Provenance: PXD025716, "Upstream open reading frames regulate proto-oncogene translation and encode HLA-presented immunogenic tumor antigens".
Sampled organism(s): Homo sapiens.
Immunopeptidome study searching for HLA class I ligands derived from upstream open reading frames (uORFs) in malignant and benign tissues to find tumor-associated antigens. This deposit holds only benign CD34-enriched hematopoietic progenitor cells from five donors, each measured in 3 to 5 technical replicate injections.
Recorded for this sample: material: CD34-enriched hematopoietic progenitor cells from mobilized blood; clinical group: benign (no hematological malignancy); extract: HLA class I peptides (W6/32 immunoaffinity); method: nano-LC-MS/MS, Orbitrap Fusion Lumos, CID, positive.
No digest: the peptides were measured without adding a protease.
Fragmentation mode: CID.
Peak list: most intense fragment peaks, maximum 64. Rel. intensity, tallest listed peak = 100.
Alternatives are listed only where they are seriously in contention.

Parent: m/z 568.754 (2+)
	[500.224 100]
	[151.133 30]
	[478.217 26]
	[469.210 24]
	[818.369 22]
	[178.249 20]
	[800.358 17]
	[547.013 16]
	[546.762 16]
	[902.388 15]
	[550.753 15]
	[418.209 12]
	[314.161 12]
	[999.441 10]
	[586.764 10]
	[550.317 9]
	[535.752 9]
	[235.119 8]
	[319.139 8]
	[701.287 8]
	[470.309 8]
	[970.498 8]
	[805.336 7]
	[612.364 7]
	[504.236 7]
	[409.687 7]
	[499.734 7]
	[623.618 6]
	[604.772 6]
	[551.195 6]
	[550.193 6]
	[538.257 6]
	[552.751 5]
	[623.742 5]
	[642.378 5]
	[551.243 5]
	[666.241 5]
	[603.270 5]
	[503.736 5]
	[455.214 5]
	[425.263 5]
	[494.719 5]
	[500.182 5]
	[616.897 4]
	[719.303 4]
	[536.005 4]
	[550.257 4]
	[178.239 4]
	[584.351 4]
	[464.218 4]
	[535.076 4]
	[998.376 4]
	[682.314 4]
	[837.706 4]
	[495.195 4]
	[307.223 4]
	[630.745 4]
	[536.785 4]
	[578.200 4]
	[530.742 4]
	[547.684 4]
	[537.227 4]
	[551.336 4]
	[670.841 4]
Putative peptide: HPPEEEVHY
Chance of being right: 99%
PTMs: none
Elemental formula: C51H69N13O17
Bonds covered: 6 of 8
Protein: Msx2-interacting protein (SPEN, Q96T58)
Residues: 3154-3162
Neutral mass: 1135.493 Da
Residues whose order the peaks leave open: none
What each peak is: {"500.224": "y8^2+", "478.217": "b8^2+", "469.210": "b8-18^2+", "818.369": "b7", "800.358": "b7-18", "902.388": "y7", "418.209": "y3", "314.161": "b3-18", "999.441": "y8", "235.119": "b2", "319.139": "y2", "701.287": "b6-18", "805.336": "y6", "409.687": "b7^2+", "719.303": "b6"}